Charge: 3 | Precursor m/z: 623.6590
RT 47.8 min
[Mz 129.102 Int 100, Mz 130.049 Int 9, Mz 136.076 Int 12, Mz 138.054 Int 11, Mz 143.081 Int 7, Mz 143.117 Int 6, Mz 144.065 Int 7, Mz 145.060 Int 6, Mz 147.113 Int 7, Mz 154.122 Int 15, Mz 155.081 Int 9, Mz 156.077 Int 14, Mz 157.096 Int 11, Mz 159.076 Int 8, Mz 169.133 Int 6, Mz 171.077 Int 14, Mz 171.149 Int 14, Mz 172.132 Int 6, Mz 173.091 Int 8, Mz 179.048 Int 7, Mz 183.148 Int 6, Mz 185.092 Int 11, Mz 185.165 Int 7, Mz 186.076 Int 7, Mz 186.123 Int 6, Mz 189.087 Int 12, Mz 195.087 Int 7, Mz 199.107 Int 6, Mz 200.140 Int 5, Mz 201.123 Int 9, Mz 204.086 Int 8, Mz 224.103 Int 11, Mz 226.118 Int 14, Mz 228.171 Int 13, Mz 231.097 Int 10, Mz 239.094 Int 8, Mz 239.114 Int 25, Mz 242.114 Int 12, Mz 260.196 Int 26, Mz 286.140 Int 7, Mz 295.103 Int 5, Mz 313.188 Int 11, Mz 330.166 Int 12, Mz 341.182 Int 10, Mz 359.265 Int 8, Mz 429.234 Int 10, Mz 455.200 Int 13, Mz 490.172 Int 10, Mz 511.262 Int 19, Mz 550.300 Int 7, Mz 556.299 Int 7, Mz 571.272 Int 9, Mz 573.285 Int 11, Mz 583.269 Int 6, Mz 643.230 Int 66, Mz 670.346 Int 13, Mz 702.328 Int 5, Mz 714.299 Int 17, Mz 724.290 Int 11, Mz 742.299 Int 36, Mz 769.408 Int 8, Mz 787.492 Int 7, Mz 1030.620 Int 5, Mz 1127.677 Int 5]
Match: HTSDSDVPSGVTEVVVKL
P(correct): 0.90
PTMs: none; Elemental formula: C80H133N21O30; Error: +1.3 ppm; Cleavages seen: 7 of 17; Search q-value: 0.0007; From protein: Clusterin (CLU, P10909); Position in protein: 392-409
Fragment matches: 643.230 [b6]; 742.299 [b7]; 260.196 [y2]; 239.114 [b2]; 242.114 [internal PSG]; 330.166 [internal VTE]; 224.103 [internal PSG-H2O]; 724.290 [b7-H2O]; 341.182 [internal VPSG]; 429.234 [internal VTEV]; 571.272 [internal PSGVTE]; 359.265 [y3]; 787.492 [y7]; 1030.620 [y10]; 1127.677 [y11]

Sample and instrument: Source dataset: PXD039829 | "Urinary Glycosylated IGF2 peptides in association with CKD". The origin of the sample is Homo sapiens. Protease treatment was omitted before the peptides were measured.